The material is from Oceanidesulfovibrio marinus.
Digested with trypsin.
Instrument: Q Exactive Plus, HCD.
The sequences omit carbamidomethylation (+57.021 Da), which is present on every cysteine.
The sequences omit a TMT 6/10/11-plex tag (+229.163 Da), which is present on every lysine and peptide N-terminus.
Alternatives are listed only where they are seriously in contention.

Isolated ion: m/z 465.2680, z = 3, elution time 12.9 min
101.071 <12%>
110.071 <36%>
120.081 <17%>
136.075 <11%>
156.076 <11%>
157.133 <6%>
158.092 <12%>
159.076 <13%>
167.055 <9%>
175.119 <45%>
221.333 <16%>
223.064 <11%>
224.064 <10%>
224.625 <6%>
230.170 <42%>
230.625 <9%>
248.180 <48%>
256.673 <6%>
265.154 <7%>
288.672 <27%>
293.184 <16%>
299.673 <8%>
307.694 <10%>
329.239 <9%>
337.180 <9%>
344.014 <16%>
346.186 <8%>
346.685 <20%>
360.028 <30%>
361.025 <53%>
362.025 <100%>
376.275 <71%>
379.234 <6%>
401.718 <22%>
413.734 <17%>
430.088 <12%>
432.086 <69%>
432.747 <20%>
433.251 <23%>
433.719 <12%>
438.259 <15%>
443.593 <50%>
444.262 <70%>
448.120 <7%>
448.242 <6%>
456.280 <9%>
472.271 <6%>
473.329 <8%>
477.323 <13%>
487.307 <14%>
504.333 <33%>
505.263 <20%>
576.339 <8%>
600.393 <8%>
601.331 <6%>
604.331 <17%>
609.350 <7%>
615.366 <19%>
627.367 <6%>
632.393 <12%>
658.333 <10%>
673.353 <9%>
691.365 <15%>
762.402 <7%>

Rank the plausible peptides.
AM[+15.9949]GVSAQQK [almost certain]

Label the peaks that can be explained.
101.071 immonium Q, 230.170 intact tag, 376.275 y1, 448.242 b2, 487.307 y2-NH3, 504.333 y2, 505.263 b3, 576.339 a4, 604.331 b4, 615.366 y3-NH3, 627.367 b5-CH4SO, 632.393 y3, 673.353 b5-H2O, 691.365 b5, 762.402 b6

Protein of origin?
General secretion pathway protein GspE (E8L03_18290, A0ABX6NL46), residues 477 to 485; number of other genes with the same peptide: 1.

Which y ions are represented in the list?
y1, y2 and y3.

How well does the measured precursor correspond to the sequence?
Error in ppm: +1.5 (calculated m/z 465.2673).